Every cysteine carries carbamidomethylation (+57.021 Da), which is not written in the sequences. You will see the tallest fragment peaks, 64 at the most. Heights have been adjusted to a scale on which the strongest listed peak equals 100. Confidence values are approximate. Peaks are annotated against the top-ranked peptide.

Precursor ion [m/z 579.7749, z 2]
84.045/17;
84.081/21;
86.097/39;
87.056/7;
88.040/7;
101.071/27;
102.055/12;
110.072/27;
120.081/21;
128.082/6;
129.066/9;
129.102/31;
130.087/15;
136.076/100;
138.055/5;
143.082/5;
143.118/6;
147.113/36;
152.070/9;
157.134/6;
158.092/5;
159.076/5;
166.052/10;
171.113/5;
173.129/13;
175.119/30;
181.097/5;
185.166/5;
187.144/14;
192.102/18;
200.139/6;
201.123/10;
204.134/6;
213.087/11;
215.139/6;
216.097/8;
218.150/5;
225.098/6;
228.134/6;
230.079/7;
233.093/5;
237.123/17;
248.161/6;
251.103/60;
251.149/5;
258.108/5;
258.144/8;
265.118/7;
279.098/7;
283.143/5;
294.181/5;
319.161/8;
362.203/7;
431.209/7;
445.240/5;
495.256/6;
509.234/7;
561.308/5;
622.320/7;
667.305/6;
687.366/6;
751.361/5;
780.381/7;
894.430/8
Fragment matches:
84.05: Q-NH3 immonium
84.08: K-NH3 immonium
86.10: L/I immonium
87.06: N immonium
88.04: D immonium
101.07: Q immonium
129.10: y1-H2O
130.09: y1-NH3
136.08: Y immonium
147.11: y1
237.12: a2
258.14: y2-NH3
265.12: b2
667.31: y5
894.43: y7
Rank 1: YTNLDNYQK
Confidence: 98%
Mods: none; Mass error: -0.0 ppm; Source protein: Neurotransmitter-gated ion-channel ligand-binding domain-containing protein (lgc-32, Q22588); Location: 160-168; Species: Caenorhabditis elegans; Order not fixed by the main ion series: Y1-T2, N3-L4, D5-Q8

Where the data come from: Species in the dataset: Caenorhabditis elegans and Homo sapiens. The peptides result from digestion with trypsin. Spectra from Q Exactive HF, fragmentation method HCD.